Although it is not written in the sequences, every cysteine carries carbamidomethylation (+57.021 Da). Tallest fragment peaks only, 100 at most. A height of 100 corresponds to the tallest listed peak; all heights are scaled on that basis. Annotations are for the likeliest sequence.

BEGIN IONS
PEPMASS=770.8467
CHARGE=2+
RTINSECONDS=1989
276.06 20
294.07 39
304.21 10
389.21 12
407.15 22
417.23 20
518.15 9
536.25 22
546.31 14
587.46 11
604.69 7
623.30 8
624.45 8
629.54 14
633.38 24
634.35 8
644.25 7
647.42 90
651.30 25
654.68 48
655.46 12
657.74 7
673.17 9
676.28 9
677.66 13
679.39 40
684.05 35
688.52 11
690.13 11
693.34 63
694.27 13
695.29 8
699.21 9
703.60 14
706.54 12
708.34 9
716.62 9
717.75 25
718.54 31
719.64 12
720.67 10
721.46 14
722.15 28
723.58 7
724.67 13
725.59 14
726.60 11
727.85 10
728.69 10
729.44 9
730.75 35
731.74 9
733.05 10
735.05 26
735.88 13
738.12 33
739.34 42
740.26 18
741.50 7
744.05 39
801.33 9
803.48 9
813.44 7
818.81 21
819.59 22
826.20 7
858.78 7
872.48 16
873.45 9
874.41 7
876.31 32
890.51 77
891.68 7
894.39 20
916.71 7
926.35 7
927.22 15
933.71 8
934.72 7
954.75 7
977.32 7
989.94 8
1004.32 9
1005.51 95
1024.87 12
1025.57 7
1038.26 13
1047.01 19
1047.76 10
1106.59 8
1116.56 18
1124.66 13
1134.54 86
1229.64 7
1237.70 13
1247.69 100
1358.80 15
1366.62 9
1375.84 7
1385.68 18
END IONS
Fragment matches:
- 276.06: b2-H2O
- 294.07: b2
- 304.21: y2
- 389.21: b3-H2O
- 407.15: b3
- 417.23: y3
- 536.25: b4
- 546.31: y4
- 623.30: a5
- 624.45: y10 2+
- 633.38: b5-H2O
- 647.42: y5
- 651.30: b5
- 684.05: b11 2+
- 688.52: y11 2+
- 872.48: y7-H2O
- 876.31: b7-H2O
- 890.51: y7
- 891.68: y7 13C
- 894.39: b7
- 977.32: b8-H2O
- 1005.51: y8
- 1116.56: y9-H2O
- 1134.54: y9
- 1229.64: y10-H2O
- 1237.70: b10
- 1247.69: y10
- 1366.62: b11
- 1375.84: y11
Leading candidate: (fo)-HQLEDQDTEIER 75%
Observed mass: 1539.679 Da

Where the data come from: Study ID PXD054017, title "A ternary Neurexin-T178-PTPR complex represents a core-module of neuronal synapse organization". Organisms in this study: Mus musculus and Rattus norvegicus. Sample conditions: material: brain membrane fraction; treatment: affinity purification with anti-RTN4R; method: Orbitrap Elite, CID top10. Protease used: trypsin. Fragment masses are of low resolution, good to about 0.5 m/z.